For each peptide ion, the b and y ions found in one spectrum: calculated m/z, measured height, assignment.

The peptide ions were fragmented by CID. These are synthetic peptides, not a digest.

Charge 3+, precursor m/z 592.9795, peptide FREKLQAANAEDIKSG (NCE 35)
(217.113,1) (b3 2+)
(260.142,1) (y5 2+)
(281.161,1) (b4 2+)
(291.166,4) (y3)
(304.177,1) (b2)
(337.703,1) (b5 2+)
(360.182,1) (y7 2+)
(401.732,1) (b6 2+)
(404.250,13) (y4)
(417.204,4) (y8 2+)
(433.219,2) (b3)
(437.251,4) (b7 2+)
(472.769,8) (b8 2+)
(488.241,1) (y10 2+)
(519.277,4) (y5)
(529.791,4) (b9 2+)
(552.270,3) (y11 2+)
(561.314,3) (b4)
(565.309,4) (b10 2+)
(629.831,3) (b11 2+)
(648.320,4) (y6)
(674.398,3) (b5)
(687.344,100) (b12 2+)
(719.357,4) (y7)
(737.381,1) (y14 2+)
(743.886,52) (b13 2+)
(802.457,4) (b6)
(807.934,22) (b14 2+)
(815.431,1) (y15 2+)
(833.400,5) (y8)
(851.450,1) (b15 2+)
(873.494,2) (b7)
(904.437,3) (y9)
(944.531,2) (b8)
(975.474,2) (y10)
(1058.574,1) (b9)
(1103.533,1) (y11)
(1129.611,1) (b10)
(1216.617,1) (y12)
(1258.654,1) (b11)
(1344.712,1) (y13)
(1373.681,1) (b12)
(1486.765,1) (b13)

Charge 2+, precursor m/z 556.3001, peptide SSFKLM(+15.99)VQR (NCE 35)
(175.071,13) (b2)
(175.119,13) (y1)
(275.144,1) (y4 2+)
(282.163,1) (b5 2+)
(303.178,14) (y2)
(322.140,4) (b3)
(331.686,1) (y5 2+)
(395.734,30) (y6 2+)
(402.246,21) (y3)
(405.215,1) (b7 2+)
(450.235,13) (b4)
(469.244,80) (b8 2+)
(469.268,80) (y7 2+)
(512.784,21) (y8 2+)
(549.281,40) (y4)
(563.319,20) (b5)
(662.365,100) (y5)
(710.354,8) (b6)
(790.460,21) (y6)
(809.423,6) (b7)
(937.481,13) (b8)
(937.529,13) (y7)
(1024.561,1) (y8)

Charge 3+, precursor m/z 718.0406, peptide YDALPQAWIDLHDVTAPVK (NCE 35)
(207.639,1) (y4 2+)
(246.181,1) (y2)
(258.163,1) (y5 2+)
(279.098,12) (b2)
(343.234,1) (y3)
(350.135,21) (b3)
(365.211,1) (y7 2+)
(414.271,1) (y4)
(433.740,1) (y8 2+)
(463.219,11) (b4)
(490.282,2) (y9 2+)
(515.319,1) (y5)
(547.796,2) (y10 2+)
(560.271,1) (b5)
(604.338,3) (y11 2+)
(614.387,1) (y6)
(688.330,1) (b6)
(697.377,4) (y12 2+)
(712.354,1) (b12 2+)
(729.414,1) (y7)
(732.896,1) (y13 2+)
(759.367,1) (b7)
(796.925,3) (y14 2+)
(819.402,3) (b14 2+)
(845.452,100) (y15 2+)
(866.473,1) (y8)
(869.925,1) (b15 2+)
(901.994,13) (y16 2+)
(905.444,1) (b16 2+)
(937.512,38) (y17 2+)
(945.446,1) (b8)
(979.557,1) (y9)
(995.026,5) (y18 2+)
(1058.531,1) (b9)
(1094.584,1) (y10)
(1173.557,1) (b10)
(1207.668,1) (y11)
(1393.747,1) (y12)

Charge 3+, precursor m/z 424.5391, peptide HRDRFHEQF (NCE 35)
(166.086,16) (y1)
(205.101,1) (b3 2+)
(280.627,1) (y4 2+)
(283.151,3) (b4 2+)
(294.145,4) (y2)
(294.167,4) (b2)
(354.161,3) (y5 2+)
(356.686,2) (b5 2+)
(425.215,3) (b6 2+)
(432.212,1) (y6 2+)
(489.725,31) (y7 2+)
(489.736,31) (b7 2+)
(553.766,100) (b8 2+)
(560.246,1) (y4)
(565.295,1) (b4)
(567.776,1) (y8 2+)
(707.315,1) (y5)
(712.364,1) (b5)
(849.423,1) (b6)
(863.416,1) (y6)

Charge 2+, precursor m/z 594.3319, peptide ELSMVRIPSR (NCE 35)
(175.119,6) (y1)
(243.134,1) (b2)
(262.151,1) (y2)
(330.166,2) (b3)
(359.204,19) (y3)
(364.232,2) (y6 2+)
(415.234,1) (b7 2+)
(429.753,4) (y7 2+)
(461.206,1) (b4)
(463.760,1) (b8 2+)
(472.288,17) (y4)
(473.269,16) (y8 2+)
(507.276,1) (b9 2+)
(529.811,100) (y9 2+)
(560.275,1) (b5)
(628.389,2) (y5)
(716.376,14) (b6)
(727.457,1) (y6)
(829.460,9) (b7)
(858.498,1) (y7)
(926.513,2) (b8)
(945.530,2) (y8)
(1013.545,23) (b9)
(1058.614,2) (y9)

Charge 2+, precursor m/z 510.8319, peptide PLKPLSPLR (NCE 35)
(175.119,1) (y1)
(211.144,9) (b2)
(275.192,1) (b5 2+)
(288.203,1) (y2)
(293.190,1) (y5 2+)
(318.708,1) (b6 2+)
(339.239,12) (b3)
(341.716,2) (y6 2+)
(367.234,1) (b7 2+)
(385.256,5) (y3)
(405.763,36) (y7 2+)
(436.292,1) (b4)
(462.305,2) (y8 2+)
(472.288,3) (y4)
(549.376,1) (b5)
(585.372,2) (y5)
(636.408,7) (b6)
(682.425,100) (y6)
(733.461,1) (b7)
(810.520,8) (y7)
(846.545,1) (b8)
(923.604,1) (y8)

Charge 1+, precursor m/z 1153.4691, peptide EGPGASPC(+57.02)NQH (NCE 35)
(341.146,1) (b4)
(398.178,2) (y3)
(499.215,1) (b6)
(558.209,4) (y4)
(655.262,100) (y5)
(742.294,30) (y6)
(756.298,1) (b8)
(813.331,6) (y7)
(870.341,10) (b9)
(870.352,10) (y8)
(967.405,61) (y9)
(998.400,17) (b10)
(1024.427,33) (y10)

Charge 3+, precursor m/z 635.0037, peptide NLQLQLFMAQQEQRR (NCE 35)
(228.134,4) (b2)
(230.143,1) (y3 2+)
(331.220,1) (y2)
(356.193,6) (b3)
(458.241,1) (y7 2+)
(459.279,1) (y3)
(469.277,4) (b4)
(523.762,1) (y8 2+)
(588.321,1) (y4)
(597.296,15) (y9 2+)
(597.336,15) (b5)
(653.838,6) (y10 2+)
(710.420,1) (b6)
(716.380,1) (y5)
(717.867,20) (y11 2+)
(774.409,47) (y12 2+)
(838.438,100) (y13 2+)
(844.438,1) (y6)
(857.488,1) (b7)
(864.946,1) (b14 2+)
(894.981,1) (y14 2+)
(915.476,1) (y7)
(988.528,1) (b8)
(1046.516,1) (y8)
(1059.566,1) (b9)

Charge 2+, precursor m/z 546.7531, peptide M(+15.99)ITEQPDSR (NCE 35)
(175.119,2) (y1)
(261.127,28) (b2)
(262.151,33) (y2)
(301.648,1) (y5 2+)
(362.174,18) (b3)
(366.170,1) (y6 2+)
(377.178,2) (y3)
(416.693,2) (y7 2+)
(473.235,11) (y8 2+)
(474.231,84) (y4)
(491.217,14) (b4)
(602.289,31) (y5)
(619.276,38) (b5)
(716.328,1) (b6)
(731.332,29) (y6)
(831.355,17) (b7)
(832.380,100) (y7)
(918.387,2) (b8)
(945.464,2) (y8)

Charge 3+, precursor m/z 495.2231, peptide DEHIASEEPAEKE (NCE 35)
(148.060,5) (y1)
(203.103,1) (y3 2+)
(238.621,1) (y4 2+)
(245.077,2) (b2)
(248.114,1) (b4 2+)
(276.155,4) (y2)
(283.632,1) (b5 2+)
(287.148,68) (y5 2+)
(327.148,2) (b6 2+)
(351.669,6) (y6 2+)
(391.669,10) (b7 2+)
(405.198,5) (y3)
(416.190,2) (y7 2+)
(456.191,100) (b8 2+)
(459.706,8) (y8 2+)
(476.235,15) (y4)
(495.220,1) (b4)
(495.225,1) (y9 2+)
(504.717,4) (b9 2+)
(540.236,3) (b10 2+)
(551.767,1) (y10 2+)
(566.257,9) (b5)
(573.288,66) (y5)
(604.757,4) (b11 2+)
(620.296,2) (y11 2+)
(653.289,4) (b6)
(668.804,8) (b12 2+)
(702.330,7) (y6)
(782.332,9) (b7)
(831.373,1) (y7)
(911.374,29) (b8)
(918.405,1) (y8)
(989.442,1) (y9)
(1079.464,1) (b10)
(1102.526,1) (y10)
(1208.507,1) (b11)